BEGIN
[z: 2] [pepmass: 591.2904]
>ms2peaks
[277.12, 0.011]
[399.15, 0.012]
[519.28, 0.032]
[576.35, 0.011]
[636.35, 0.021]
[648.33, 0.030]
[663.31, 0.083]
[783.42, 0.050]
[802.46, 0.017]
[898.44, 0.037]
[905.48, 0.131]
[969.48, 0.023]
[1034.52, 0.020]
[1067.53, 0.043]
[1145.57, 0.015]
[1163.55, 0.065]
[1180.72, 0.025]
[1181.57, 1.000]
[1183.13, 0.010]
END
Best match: FEGK(hib)DGSEVK
How sure: 35%
Runners-up: other, 65%
Measured neutral mass: 1180.566 Da
Marked peaks:
m/z 277.12: b2
m/z 519.28: y5
m/z 663.31: b5
m/z 905.48: y8
m/z 1034.52: y9

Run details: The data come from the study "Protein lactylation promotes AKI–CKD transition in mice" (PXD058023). Sample: Mus musculus. Sample details: material: kidney. Enzyme: trypsin. The instrument was timsTOF Pro. These are deconvoluted peaks, so an ion of higher charge, the precursor included, can appear at its 1+ m/z.